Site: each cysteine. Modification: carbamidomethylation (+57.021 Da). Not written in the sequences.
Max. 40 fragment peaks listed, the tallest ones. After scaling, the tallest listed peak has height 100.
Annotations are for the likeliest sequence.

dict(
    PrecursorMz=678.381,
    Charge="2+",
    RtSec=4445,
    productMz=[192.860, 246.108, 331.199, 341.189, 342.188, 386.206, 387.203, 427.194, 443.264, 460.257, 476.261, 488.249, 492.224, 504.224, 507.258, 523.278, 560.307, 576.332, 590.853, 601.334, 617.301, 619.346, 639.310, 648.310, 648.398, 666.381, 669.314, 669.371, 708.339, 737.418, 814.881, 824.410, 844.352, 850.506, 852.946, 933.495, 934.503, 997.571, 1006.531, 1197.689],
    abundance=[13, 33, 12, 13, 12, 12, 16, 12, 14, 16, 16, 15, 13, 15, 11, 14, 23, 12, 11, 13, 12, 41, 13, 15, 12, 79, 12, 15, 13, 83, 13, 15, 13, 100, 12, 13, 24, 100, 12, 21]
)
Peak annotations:
  666.381 y6
  737.418 y7
  850.506 y8
  997.571 y9
  1197.689 y11
  246.108 b3
  619.346 b6
  488.249 b5-H2O
  601.334 b6-H2O
  669.371 prec-H2O++
Ranking:
1. TGSIFLAGSYLVK (prob. 0.99)
Modified residues: none
Molecular formula: C64H102N14O18
Calculated monoisotopic mass: 1354.7497 Da
Bonds covered: 6 of 12
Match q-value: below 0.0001
Protein match: Acetyl-CoA carboxylase, carboxyltransferase component (SAMN05444388_105291, A0A1M7BET7)
Protein positions: 200-212
Order not fixed by the main ion series: T1-G2, G8-K13

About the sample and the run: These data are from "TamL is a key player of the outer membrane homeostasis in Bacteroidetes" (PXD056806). The biological material was derived from Flavobacterium johnsoniae. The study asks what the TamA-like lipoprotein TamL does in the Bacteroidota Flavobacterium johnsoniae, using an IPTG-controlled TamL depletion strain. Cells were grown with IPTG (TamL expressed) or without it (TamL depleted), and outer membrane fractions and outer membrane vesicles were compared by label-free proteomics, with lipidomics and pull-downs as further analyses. Experimental condition: medium: CYE medium. Cleaved with trypsin. Instrument used: timsTOF Pro.